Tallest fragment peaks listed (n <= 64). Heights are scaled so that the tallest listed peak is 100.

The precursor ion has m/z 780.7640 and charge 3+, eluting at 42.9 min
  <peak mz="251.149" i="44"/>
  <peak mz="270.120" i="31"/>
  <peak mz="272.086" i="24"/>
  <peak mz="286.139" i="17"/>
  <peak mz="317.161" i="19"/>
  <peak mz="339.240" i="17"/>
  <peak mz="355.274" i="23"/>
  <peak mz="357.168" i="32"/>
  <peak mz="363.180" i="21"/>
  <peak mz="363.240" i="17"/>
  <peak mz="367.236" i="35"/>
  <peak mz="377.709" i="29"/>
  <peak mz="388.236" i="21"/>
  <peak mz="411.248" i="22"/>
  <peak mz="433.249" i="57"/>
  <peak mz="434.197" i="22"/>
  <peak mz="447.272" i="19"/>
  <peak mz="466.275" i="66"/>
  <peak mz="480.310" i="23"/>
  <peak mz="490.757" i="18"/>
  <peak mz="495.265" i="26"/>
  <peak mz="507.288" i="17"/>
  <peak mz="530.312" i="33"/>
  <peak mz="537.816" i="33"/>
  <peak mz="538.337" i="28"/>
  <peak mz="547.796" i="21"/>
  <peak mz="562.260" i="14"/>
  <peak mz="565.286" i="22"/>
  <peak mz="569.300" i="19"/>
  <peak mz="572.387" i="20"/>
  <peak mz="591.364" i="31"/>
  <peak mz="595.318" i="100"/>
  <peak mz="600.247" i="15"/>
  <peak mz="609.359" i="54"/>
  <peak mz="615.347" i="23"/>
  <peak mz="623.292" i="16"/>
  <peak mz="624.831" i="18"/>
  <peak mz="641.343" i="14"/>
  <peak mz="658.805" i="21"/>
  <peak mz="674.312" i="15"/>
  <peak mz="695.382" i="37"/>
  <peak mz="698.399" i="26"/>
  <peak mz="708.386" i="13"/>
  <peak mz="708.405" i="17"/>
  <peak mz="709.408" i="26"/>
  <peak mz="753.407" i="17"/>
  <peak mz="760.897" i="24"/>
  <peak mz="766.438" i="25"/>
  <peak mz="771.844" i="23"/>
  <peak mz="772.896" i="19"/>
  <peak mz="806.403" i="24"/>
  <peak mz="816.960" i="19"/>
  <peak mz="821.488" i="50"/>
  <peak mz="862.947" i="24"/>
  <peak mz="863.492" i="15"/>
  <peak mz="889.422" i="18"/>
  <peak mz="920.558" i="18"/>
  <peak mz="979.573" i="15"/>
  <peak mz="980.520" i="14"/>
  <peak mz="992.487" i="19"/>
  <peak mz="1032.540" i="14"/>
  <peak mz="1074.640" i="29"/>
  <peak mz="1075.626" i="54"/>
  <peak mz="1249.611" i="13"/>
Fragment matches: 466.275 (y4); 595.318 (y5); 708.405 (y6); 821.488 (y7); 411.248 (y7^2); 920.558 (y8); 1074.640 (y10); 537.816 (y10^2); 251.149 (b2); 447.272 (b4); 695.382 (b6); 433.249 (b8^2); 980.520 (b9); 490.757 (b9^2); 530.312 (b5-H2O); 1249.611 (b12-NH3); 624.831 (b12-H2O^2); 286.139 (internal GLD); 367.236 (internal PGVL); 609.359 (internal PGVLIE); 615.347 (internal PVTFGL)
Proposed sequence: HLPVTFGLDASQPGVLIEPPRP (0.99)
Modifications: none
Formula: C108H170N28O30
Precursor error: +2.7 ppm
Matched intensity: 44%
Cleavages seen: 11 of 21
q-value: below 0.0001
Source protein: JmjC domain-containing protein (CCNA_02359, A0A0H3CBW1)
Organism: Caulobacter vibrioides

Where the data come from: The sample was sourced from Caulobacter vibrioides NA1000. Sample conditions: strain: NA1000; material: whole cells. Proteolysis was carried out with trypsin. Data were collected on timsTOF Pro.